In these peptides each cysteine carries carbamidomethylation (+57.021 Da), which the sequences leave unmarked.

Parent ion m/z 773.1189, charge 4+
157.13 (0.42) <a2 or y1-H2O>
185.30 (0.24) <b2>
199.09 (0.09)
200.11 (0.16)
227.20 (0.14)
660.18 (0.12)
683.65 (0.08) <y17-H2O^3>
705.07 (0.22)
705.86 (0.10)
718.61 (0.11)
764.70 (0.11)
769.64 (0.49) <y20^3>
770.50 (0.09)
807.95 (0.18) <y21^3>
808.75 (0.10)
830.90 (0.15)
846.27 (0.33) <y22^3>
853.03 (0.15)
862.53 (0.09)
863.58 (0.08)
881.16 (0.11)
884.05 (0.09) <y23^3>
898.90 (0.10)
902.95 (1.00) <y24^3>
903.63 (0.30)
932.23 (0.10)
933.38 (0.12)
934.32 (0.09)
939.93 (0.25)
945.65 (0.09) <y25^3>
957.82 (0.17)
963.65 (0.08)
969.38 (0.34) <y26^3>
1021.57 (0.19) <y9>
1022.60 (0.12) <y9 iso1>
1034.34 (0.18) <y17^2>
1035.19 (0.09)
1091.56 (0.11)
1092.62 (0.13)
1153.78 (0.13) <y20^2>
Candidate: AIAQGLDDPAAHWQEEQAHPTDTHPPTR, highly likely, 90%
Molecular formula: C133H197N41O45; Calculated monoisotopic mass: 3088.4387 Da; Precursor error: +2.5 ppm; Matched intensity: 54%; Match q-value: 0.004; Precursor neutral mass: 3088.446 Da; Residues whose order the peaks leave open: A1-I2, P9-A11, H12-H19, P20-R28

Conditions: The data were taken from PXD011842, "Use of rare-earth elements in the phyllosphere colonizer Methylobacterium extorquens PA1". In terms of species, the sample is from Methylorubrum extorquens PA1. Recorded for this sample: strain: PA1; material: bacterial cells. The protease here was trypsin. Note that the data were acquired on Orbitrap Fusion with HCD fragmentation. Expect fragment mass errors of up to 0.5 m/z.